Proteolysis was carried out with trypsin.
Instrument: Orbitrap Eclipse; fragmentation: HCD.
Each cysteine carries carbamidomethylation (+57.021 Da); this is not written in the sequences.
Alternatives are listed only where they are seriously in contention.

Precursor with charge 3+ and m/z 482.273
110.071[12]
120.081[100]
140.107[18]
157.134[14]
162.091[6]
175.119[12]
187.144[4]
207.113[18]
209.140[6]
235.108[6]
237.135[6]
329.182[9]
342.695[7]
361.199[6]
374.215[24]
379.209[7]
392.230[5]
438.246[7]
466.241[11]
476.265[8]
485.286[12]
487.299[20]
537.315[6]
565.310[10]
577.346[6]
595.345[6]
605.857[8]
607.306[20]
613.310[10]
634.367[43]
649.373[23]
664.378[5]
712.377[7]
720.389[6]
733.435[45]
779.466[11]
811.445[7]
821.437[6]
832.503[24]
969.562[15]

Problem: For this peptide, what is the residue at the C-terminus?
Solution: That is arginine (R).

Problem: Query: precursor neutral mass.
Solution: Using (m/z − 1.00728) × 3, the mass is 1443.797 Da.

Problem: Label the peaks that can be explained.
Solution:
| m/z | ion |
|---|---|
| 110.071 | Imm-H |
| 120.081 | Imm-F |
| 175.119 | y1 |
| 207.113 | a2 |
| 209.140 | internal-HV-CO |
| 235.108 | b2 |
| 237.135 | internal-HV |
| 329.182 | internal-SGK(+56.03) |
| 374.215 | y3 |
| 379.209 | internal-GK(+56.03)H |
| 466.241 | internal-SGK(+56.03)H |
| 485.286 | y8(2+) |
| 487.299 | y4 |
| 577.346 | y9(2+) |
| 605.857 | y10(2+) |
| 613.310 | b5 |
| 634.367 | y5 |
| 649.373 | y11(2+) |
| 712.377 | b6 |
| 733.435 | y6 |
| 811.445 | b7 |
| 832.503 | y7 |
| 969.562 | y8 |

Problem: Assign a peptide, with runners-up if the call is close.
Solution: FSGK(+56.03)HVVFIAQR
Est. probability: 90%

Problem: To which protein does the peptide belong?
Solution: Small ribosomal subunit protein eS7 (RPS7, P62081, Homo sapiens), residues 87 to 98.

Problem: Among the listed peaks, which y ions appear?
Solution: y1, y3, y4, y5, y6, y7, y8, y9, y10 and y11.